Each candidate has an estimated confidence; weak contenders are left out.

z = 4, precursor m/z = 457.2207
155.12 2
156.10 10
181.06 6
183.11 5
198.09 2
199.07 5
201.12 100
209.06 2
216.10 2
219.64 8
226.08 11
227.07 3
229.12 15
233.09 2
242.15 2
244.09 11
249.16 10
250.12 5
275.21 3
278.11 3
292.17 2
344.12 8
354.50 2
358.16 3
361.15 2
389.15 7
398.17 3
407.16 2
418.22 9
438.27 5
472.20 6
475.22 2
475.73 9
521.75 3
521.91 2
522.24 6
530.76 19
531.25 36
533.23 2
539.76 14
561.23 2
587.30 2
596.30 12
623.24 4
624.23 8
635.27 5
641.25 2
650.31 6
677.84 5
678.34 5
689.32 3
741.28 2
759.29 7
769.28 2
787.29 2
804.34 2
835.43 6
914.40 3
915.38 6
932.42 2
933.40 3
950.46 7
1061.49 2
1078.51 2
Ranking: {"DIENYIQDGKD[-18.0106]DYKK": "45%", "DIENYIQDGKDD[-18.0106]YKK": "45%"}
The site of the modification is ambiguous.
From protein: DNA repair protein RAD50 (RAD50, Q92878); Location: 960-974
Fragment assignments for the first candidate:
201.12	a2
216.10	internal-EN-CO
219.64	y3 2+
226.08	internal-EN-H2O
229.12	b2
242.15	internal-IQ
244.09	internal-EN
250.12	internal-NY-CO
275.21	y2
278.11	internal-NY
292.17	internal-YK
358.16	b3
389.15	internal-ENY-H2O
398.17	internal-DGKD[-18.0106]
407.16	internal-ENY
418.22	y7 2+
438.27	y3
472.20	b4
475.73	y8 2+
530.76	y9-H2O 2+
531.25	y9-NH3 2+
539.76	y9 2+
587.30	y10-H2O 2+
596.30	y10 2+
635.27	b5
650.31	y5
677.84	y11 2+
678.34	y11 2+ isotope
835.43	y7
950.46	y8
1061.49	y9-NH3
1078.51	y9

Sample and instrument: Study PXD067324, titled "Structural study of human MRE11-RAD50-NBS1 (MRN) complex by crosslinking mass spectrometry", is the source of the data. Sample from Homo sapiens. Conditions of this sample: material: purified recombinant MRN complex with ATM and DNA; strain: Expi293F (expression host); treatment: BS3 crosslinking with 80 bp dsDNA, ATP and ATM; extract: in-gel trypsin digest. Peptides were generated by digestion with trypsin. Run on Orbitrap Exploris 480. Where isotope peaks gave a fragment's charge, it was converted to its singly charged m/z.